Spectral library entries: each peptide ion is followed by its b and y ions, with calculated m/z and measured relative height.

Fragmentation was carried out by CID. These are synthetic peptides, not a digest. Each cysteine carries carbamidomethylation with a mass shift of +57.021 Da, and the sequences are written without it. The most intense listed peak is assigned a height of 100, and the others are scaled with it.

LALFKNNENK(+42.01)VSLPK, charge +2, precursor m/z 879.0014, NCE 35
mz 298.213 abund 8 b3
mz 357.250 abund 7 y3
mz 444.282 abund 23 y4
mz 445.281 abund 10 b4
mz 543.350 abund 14 y5
mz 573.376 abund 5 b5
mz 592.817 abund 1 y10++
mz 607.830 abund 7 b10++
mz 657.364 abund 28 b11++
mz 687.419 abund 10 b6
mz 700.880 abund 2 b12++
mz 713.456 abund 8 y6
mz 730.399 abund 32 y12++
mz 757.422 abund 3 b13++
mz 786.941 abund 38 y13++
mz 801.462 abund 8 b7
mz 805.949 abund 3 b14++
mz 822.459 abund 10 y14++
mz 827.499 abund 26 y7
mz 930.504 abund 13 b8
mz 956.541 abund 14 y8
mz 1044.547 abund 5 b9
mz 1070.584 abund 33 y9
mz 1184.627 abund 100 y10
mz 1214.653 abund 8 b10
mz 1312.722 abund 31 y11
mz 1313.721 abund 34 b11
mz 1400.753 abund 11 b12
mz 1459.790 abund 7 y12
mz 1513.837 abund 57 b13

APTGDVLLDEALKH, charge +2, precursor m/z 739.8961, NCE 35
mz 270.145 abund 5 b3
mz 284.172 abund 10 y2
mz 327.166 abund 5 b4
mz 397.256 abund 9 y3
mz 413.227 abund 4 y7++
mz 442.193 abund 33 b5
mz 468.293 abund 18 y4
mz 469.769 abund 7 y8++
mz 519.303 abund 8 y9++
mz 541.262 abund 26 b6
mz 576.817 abund 9 y10++
mz 597.336 abund 58 y5
mz 605.327 abund 24 y11++
mz 654.346 abund 45 b7
mz 655.851 abund 81 y12++
mz 662.361 abund 13 b13++
mz 704.378 abund 100 y13++
mz 712.362 abund 94 y6
mz 767.430 abund 30 b8
mz 825.446 abund 79 y7
mz 882.457 abund 72 b9
mz 938.531 abund 96 y8
mz 1011.499 abund 20 b10
mz 1037.599 abund 47 y9
mz 1082.536 abund 37 b11
mz 1152.626 abund 14 y10
mz 1195.620 abund 78 b12
mz 1209.647 abund 27 y11
mz 1310.695 abund 27 y12
mz 1323.715 abund 85 b13

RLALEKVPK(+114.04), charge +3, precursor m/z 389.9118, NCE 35
mz 179.608 abund 2 y2++
mz 227.660 abund 4 b4++
mz 229.142 abund 6 y3++
mz 261.156 abund 30 y1
mz 270.192 abund 3 b2
mz 292.182 abund 9 b5++
mz 293.190 abund 6 y4++
mz 341.230 abund 41 b3
mz 356.229 abund 7 b6++
mz 357.711 abund 7 y5++
mz 358.208 abund 100 y2
mz 405.763 abund 92 b7++
mz 414.253 abund 2 y6++
mz 454.314 abund 76 b4
mz 457.277 abund 14 y3
mz 506.313 abund 7 y8++
mz 583.356 abund 30 b5
mz 585.372 abund 10 y4
mz 711.451 abund 17 b6
mz 714.414 abund 4 y5
mz 810.520 abund 6 b7

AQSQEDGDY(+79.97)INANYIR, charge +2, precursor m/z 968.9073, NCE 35
mz 288.203 abund 6 y2
mz 415.194 abund 4 b4
mz 451.266 abund 21 y3
mz 544.236 abund 9 b5
mz 565.309 abund 50 y4
mz 636.346 abund 39 y5
mz 659.263 abund 18 b6
mz 697.293 abund 1 y11++
mz 716.285 abund 3 b7
mz 750.389 abund 100 y6
mz 761.814 abund 6 y12++
mz 831.312 abund 14 b8
mz 863.473 abund 43 y7
mz 869.359 abund 85 y14++
mz 933.389 abund 5 y15++
mz 1074.341 abund 17 b9
mz 1106.503 abund 40 y8
mz 1187.425 abund 34 b10
mz 1221.530 abund 14 y9
mz 1278.551 abund 84 y10
mz 1301.468 abund 16 b11
mz 1372.505 abund 23 b12
mz 1393.578 abund 62 y11
mz 1486.548 abund 14 b13
mz 1522.621 abund 15 y12
mz 1649.612 abund 9 b14
mz 1650.680 abund 3 y13
mz 1737.712 abund 10 y14
mz 1762.696 abund 10 b15

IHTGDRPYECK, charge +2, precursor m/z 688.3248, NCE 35
mz 251.150 abund 54 b2
mz 307.143 abund 30 y2
mz 352.198 abund 10 b3
mz 436.186 abund 3 y3
mz 524.246 abund 29 b5
mz 535.257 abund 3 b9++
mz 563.253 abund 19 y9++
mz 599.249 abund 2 y4
mz 615.272 abund 49 b10++
mz 631.783 abund 76 y10++
mz 680.347 abund 23 b6
mz 696.302 abund 12 y5
mz 852.403 abund 53 y6
mz 940.464 abund 9 b8
mz 967.430 abund 4 y7
mz 1024.452 abund 37 y8
mz 1069.506 abund 56 b9
mz 1125.499 abund 100 y9
mz 1229.537 abund 6 b10

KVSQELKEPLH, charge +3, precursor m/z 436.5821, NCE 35
mz 156.077 abund 28 y1
mz 183.610 abund 6 y3++
mz 228.171 abund 1 b2
mz 269.161 abund 2 y2
mz 312.179 abund 6 y5++
mz 366.214 abund 12 y3
mz 368.721 abund 67 y6++
mz 471.766 abund 4 b8++
mz 495.256 abund 9 y4
mz 497.272 abund 4 y8++
mz 520.293 abund 2 b9++
mz 540.788 abund 41 y9++
mz 572.304 abund 15 b5
mz 576.835 abund 41 b10++
mz 590.322 abund 100 y10++
mz 623.351 abund 9 y5
mz 685.388 abund 9 b6
mz 736.435 abund 3 y6
mz 813.483 abund 2 b7
mz 865.478 abund 2 y7

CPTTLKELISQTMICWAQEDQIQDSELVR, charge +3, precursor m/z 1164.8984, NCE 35
mz 359.138 abund 3 b3
mz 387.271 abund 7 y3
mz 423.719 abund 2 y7++
mz 460.186 abund 3 b4
mz 472.250 abund 2 b8++
mz 480.261 abund 2 y8++
mz 516.314 abund 14 y4
mz 544.291 abund 3 y9++
mz 572.308 abund 5 b10++
mz 573.270 abund 8 b5
mz 603.346 abund 26 y5
mz 636.337 abund 4 b11++
mz 666.326 abund 4 y11++
mz 686.861 abund 5 b12++
mz 701.365 abund 6 b6
mz 718.373 abund 45 y6
mz 730.355 abund 6 y12++
mz 752.381 abund 7 b13++
mz 765.873 abund 5 y13++
mz 808.923 abund 16 b14++
mz 830.408 abund 11 b7
mz 846.432 abund 100 y7
mz 858.913 abund 9 y14++
mz 888.938 abund 8 b15++
mz 938.928 abund 16 y15++
mz 943.492 abund 25 b8
mz 959.516 abund 64 y8
mz 981.978 abund 6 b16++
mz 995.470 abund 23 y16++
mz 1017.496 abund 6 b17++
mz 1056.576 abund 68 b9
mz 1060.991 abund 9 y17++
mz 1081.526 abund 14 b18++
mz 1087.574 abund 32 y9
mz 1111.514 abund 14 y18++
mz 1143.608 abund 50 b10
mz 1146.047 abund 36 b19++
mz 1202.601 abund 65 y10
mz 1203.561 abund 57 b20++
mz 1219.060 abund 18 y20++
mz 1267.590 abund 23 b21++
mz 1271.666 abund 23 b11
mz 1275.602 abund 13 y21++
mz 1324.132 abund 29 b22++
mz 1331.644 abund 48 y11
mz 1372.714 abund 21 b12
mz 1388.161 abund 7 b23++
mz 1396.665 abund 8 y23++
mz 1445.675 abund 24 b24++
mz 1459.702 abund 45 y12
mz 1460.713 abund 54 y24++
mz 1489.191 abund 7 b25++
mz 1503.755 abund 16 b13
mz 1517.255 abund 4 y25++
mz 1530.740 abund 36 y13
mz 1553.712 abund 17 b26++
mz 1567.778 abund 2 y26++
mz 1610.254 abund 11 b27++
mz 1616.839 abund 31 b14
mz 1659.788 abund 47 b28++
mz 1666.829 abund 1 y28++
mz 1716.819 abund 19 y14
mz 1776.869 abund 7 b15
mz 1876.849 abund 12 y15
mz 1989.933 abund 6 y16

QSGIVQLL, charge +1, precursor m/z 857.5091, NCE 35
mz 373.245 abund 11 y3
mz 386.203 abund 4 b4
mz 472.313 abund 9 y4
mz 485.272 abund 20 b5
mz 585.397 abund 5 y5
mz 613.330 abund 27 b6
mz 642.419 abund 2 y6
mz 726.414 abund 100 b7

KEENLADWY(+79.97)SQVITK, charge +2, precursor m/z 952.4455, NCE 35
mz 361.245 abund 15 y3
mz 387.187 abund 4 b3
mz 400.693 abund 2 b7++
mz 459.720 abund 2 y7++
mz 460.313 abund 9 y4
mz 493.733 abund 4 b8++
mz 501.230 abund 6 b4
mz 552.760 abund 3 y8++
mz 588.372 abund 7 y5
mz 610.273 abund 4 y9++
mz 614.314 abund 20 b5
mz 615.247 abund 4 b9++
mz 645.792 abund 6 y10++
mz 658.763 abund 9 b10++
mz 675.404 abund 16 y6
mz 685.352 abund 35 b6
mz 702.334 abund 6 y11++
mz 722.793 abund 8 b11++
mz 759.355 abund 9 y12++
mz 772.327 abund 23 b12++
mz 800.378 abund 86 b7
mz 823.877 abund 37 y13++
mz 828.869 abund 20 b13++
mz 879.393 abund 26 b14++
mz 888.398 abund 30 y14++
mz 918.433 abund 35 y7
mz 986.458 abund 21 b8
mz 1104.513 abund 100 y8
mz 1219.539 abund 86 y9
mz 1229.487 abund 11 b9
mz 1290.577 abund 75 y10
mz 1316.520 abund 7 b10
mz 1403.661 abund 16 y11
mz 1444.578 abund 12 b11
mz 1517.704 abund 23 y12
mz 1543.646 abund 36 b12
mz 1646.746 abund 8 y13
mz 1656.731 abund 43 b13
mz 1757.778 abund 14 b14
mz 1775.789 abund 5 y14

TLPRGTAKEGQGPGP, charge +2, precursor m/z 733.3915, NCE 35
mz 270.145 abund 33 y3
mz 327.166 abund 22 y4
mz 455.225 abund 17 y5
mz 468.293 abund 8 b4
mz 499.749 abund 20 y11++
mz 506.283 abund 5 b10++
mz 512.246 abund 12 y6
mz 525.314 abund 7 b5
mz 570.312 abund 5 b11++
mz 577.799 abund 13 y12++
mz 598.823 abund 7 b12++
mz 626.362 abund 92 b6
mz 641.289 abund 18 y7
mz 675.860 abund 92 b14++
mz 682.868 abund 23 y14++
mz 697.399 abund 32 b7
mz 769.384 abund 10 y8
mz 825.494 abund 38 b8
mz 954.537 abund 38 b9
mz 998.490 abund 7 y11
mz 1011.558 abund 15 b10
mz 1139.617 abund 100 b11
mz 1154.591 abund 12 y12
mz 1196.638 abund 45 b12
mz 1251.644 abund 35 y13

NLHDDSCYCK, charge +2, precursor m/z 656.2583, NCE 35
mz 307.143 abund 3 y2
mz 365.193 abund 4 b3
mz 470.207 abund 2 y3
mz 480.220 abund 3 b4
mz 542.695 abund 100 y8++
mz 595.247 abund 5 b5
mz 599.237 abund 7 y9++
mz 630.237 abund 7 y4
mz 717.269 abund 9 y5
mz 832.296 abund 8 y6
mz 842.310 abund 1 b7
mz 947.323 abund 23 y7
mz 1005.373 abund 3 b8
mz 1084.382 abund 12 y8
mz 1165.404 abund 2 b9

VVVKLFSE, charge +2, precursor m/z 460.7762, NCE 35
mz 148.060 abund 3 y1
mz 199.144 abund 32 b2
mz 213.657 abund 1 b4++
mz 235.092 abund 9 y2
mz 298.213 abund 3 b3
mz 361.708 abund 1 y6++
mz 382.161 abund 2 y3
mz 411.242 abund 1 y7++
mz 426.307 abund 1 b4
mz 495.245 abund 2 y4
mz 539.392 abund 2 b5
mz 623.340 abund 10 y5
mz 686.460 abund 10 b6
mz 722.408 abund 100 y6
mz 773.492 abund 6 b7
mz 821.477 abund 3 y7

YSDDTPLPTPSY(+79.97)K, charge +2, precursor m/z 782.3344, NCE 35
mz 251.103 abund 3 b2
mz 366.130 abund 3 b3
mz 390.142 abund 4 y2
mz 443.210 abund 2 y7++
mz 477.174 abund 3 y3
mz 481.157 abund 9 b4
mz 491.736 abund 3 y8++
mz 542.260 abund 6 y9++
mz 574.227 abund 30 y4
mz 582.204 abund 20 b5
mz 599.773 abund 2 y10++
mz 657.287 abund 6 y11++
mz 675.275 abund 7 y5
mz 679.257 abund 7 b6
mz 700.803 abund 11 y12++
mz 772.328 abund 100 y6
mz 792.341 abund 6 b7
mz 885.412 abund 6 y7
mz 889.394 abund 4 b8
mz 982.465 abund 59 y8
mz 990.441 abund 18 b9
mz 1083.512 abund 15 y9
mz 1087.494 abund 1 b10
mz 1174.526 abund 2 b11
mz 1198.539 abund 6 y10
mz 1313.566 abund 4 y11
mz 1400.598 abund 2 y12
mz 1417.556 abund 5 b12